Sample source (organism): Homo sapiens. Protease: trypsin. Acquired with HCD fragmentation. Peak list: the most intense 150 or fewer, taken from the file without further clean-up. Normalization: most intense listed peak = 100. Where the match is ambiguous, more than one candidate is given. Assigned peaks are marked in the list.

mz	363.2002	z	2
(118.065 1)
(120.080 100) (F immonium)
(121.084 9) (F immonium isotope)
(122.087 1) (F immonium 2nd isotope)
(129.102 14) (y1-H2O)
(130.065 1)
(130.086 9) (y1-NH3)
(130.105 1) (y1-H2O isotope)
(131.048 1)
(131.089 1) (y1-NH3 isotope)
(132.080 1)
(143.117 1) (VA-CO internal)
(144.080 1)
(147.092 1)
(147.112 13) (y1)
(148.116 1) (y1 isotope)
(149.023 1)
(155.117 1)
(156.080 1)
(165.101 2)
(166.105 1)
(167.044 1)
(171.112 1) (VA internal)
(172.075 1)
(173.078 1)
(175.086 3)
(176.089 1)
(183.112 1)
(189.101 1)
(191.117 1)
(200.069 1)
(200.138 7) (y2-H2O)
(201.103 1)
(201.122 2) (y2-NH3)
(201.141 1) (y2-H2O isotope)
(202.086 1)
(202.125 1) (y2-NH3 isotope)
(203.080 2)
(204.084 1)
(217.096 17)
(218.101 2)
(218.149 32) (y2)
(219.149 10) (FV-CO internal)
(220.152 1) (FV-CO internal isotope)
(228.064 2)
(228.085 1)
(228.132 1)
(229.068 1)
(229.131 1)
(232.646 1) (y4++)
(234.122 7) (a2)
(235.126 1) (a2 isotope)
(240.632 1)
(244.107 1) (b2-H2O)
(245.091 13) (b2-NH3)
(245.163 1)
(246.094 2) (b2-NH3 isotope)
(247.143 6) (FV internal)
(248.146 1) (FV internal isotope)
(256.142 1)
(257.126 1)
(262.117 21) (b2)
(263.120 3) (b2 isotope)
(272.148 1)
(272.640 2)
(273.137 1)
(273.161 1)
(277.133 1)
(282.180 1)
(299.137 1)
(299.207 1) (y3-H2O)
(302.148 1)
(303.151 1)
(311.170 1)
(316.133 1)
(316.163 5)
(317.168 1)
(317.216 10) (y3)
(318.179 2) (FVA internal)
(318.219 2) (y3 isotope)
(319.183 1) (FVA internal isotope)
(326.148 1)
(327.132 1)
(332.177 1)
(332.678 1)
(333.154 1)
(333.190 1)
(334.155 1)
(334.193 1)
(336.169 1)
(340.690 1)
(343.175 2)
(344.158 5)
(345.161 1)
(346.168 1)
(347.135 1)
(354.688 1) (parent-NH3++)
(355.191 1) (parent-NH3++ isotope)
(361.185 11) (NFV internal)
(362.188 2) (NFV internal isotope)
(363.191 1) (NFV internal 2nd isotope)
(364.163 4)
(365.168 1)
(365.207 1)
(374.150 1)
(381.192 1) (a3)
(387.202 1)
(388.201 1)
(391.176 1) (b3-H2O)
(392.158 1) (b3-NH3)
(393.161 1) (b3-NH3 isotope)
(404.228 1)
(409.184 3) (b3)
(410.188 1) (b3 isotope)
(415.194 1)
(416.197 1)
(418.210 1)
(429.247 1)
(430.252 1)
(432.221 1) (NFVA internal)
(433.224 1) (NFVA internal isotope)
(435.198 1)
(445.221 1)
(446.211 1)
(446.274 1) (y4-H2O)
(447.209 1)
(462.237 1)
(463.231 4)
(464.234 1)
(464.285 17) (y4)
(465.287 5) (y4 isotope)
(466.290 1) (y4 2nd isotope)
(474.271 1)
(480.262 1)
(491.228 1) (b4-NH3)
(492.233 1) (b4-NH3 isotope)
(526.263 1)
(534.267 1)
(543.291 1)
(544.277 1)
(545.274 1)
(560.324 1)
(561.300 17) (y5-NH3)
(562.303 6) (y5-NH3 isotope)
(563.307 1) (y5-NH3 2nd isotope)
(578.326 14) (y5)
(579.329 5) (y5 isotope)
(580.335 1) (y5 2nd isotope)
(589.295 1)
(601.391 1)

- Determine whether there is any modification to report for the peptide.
  No.

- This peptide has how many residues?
  Number of residues: 6.

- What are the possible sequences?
  FNFVAK
Match probability: 99%
Close rivals: n/a

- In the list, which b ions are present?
  b2 and b3.